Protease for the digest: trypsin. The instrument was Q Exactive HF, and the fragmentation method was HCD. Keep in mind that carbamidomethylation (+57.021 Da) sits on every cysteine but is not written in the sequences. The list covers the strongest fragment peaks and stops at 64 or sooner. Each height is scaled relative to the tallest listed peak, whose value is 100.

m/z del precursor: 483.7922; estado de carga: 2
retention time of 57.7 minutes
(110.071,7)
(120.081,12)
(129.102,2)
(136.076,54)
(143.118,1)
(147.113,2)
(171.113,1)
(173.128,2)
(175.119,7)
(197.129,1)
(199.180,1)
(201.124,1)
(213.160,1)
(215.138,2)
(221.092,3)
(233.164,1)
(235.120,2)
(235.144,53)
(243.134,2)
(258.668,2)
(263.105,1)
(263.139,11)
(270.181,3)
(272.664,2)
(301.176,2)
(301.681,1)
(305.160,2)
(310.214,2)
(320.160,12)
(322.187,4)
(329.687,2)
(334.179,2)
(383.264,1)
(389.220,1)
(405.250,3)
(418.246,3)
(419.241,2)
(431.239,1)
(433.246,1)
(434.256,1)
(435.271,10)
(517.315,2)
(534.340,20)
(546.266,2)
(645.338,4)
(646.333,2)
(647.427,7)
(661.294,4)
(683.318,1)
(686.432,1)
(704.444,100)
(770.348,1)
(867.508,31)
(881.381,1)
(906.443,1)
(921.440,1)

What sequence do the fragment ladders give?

With a charge of 2+, the precursor at m/z 483.7922 amounts to 965.570 Da as a neutral molecule.

With water plus a proton (19.018) as the starting point, the y ladder from the C-terminus reads:
y1 175.119: +156.101 = R
y2 322.187: +147.068 = F
y3 435.271: +113.084 = L/I
y4 534.340: +99.069 = V
y5 647.427: +113.087 = L/I
y6 704.444: +57.017 = G
y7 867.508: +163.064 = Y
Mass difference, last y ion to MH+: 99.07 = V

Stepping through the b ions from the N-terminus, beginning from a proton (1.007):
b2 263.139: +262.132 = perhaps V + Y (order unknown)
b3 320.160: +57.021 = G
b4 433.246: +113.086 = L/I

This spectrum was matched to VYGLVLFR, which has a computed mass of 965.570 Da. Note that the steps do not separate L from I.

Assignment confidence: secure
What each peak is: imm. F at 120.081; imm. Y at 136.076; int GL-28 at 143.118; int GL at 171.113; y1 at 175.119; int LV at 213.160; int YG at 221.092; a2 at 235.144; b2 at 263.139; int GLV at 270.181; y2-17 at 305.160; b3 at 320.160; y2 at 322.187; int GLVL at 383.264; a4 at 405.250; y3-17 at 418.246; b4 at 433.246; y7^2 at 434.256; y3 at 435.271; y4-17 at 517.315; y4 at 534.340; y5 at 647.427; y6 at 704.444; y7 at 867.508